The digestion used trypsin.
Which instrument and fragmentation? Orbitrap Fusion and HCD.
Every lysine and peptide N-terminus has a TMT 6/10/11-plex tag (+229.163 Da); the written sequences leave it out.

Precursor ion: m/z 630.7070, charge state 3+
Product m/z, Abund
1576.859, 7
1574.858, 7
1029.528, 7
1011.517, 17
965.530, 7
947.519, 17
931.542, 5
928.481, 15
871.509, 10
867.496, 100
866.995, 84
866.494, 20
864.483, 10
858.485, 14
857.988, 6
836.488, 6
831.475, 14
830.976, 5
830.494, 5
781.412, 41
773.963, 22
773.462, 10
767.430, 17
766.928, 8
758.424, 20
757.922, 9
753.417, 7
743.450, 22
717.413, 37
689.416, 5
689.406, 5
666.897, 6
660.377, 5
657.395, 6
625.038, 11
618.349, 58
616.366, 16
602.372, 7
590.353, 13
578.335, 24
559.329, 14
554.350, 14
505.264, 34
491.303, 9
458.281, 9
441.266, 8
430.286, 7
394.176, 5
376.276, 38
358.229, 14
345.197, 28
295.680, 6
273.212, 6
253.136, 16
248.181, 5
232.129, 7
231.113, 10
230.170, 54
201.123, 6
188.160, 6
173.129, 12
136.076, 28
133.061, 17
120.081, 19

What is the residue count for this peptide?
Residues: 13.

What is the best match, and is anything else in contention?
  DLTALQATIRSDK - 99%

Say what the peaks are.
376.276 (y1), 491.303 (y2), 578.335 (y3), 773.462 (y12++), 345.197 (b1), 458.281 (b2), 559.329 (b3), 743.450 (b5), 871.509 (b6), 757.922 (b12++), 717.413 (y4-NH3), 830.494 (y5-NH3), 931.542 (y6-NH3), 657.395 (y10-H2O++), 430.286 (a2), 230.170 (cleaved tag)

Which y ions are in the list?
y1, y2, y3 and y12.

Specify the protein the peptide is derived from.
ATP synthase subunit O, mitochondrial (ATPsynO, Q24439), residues 56 to 68.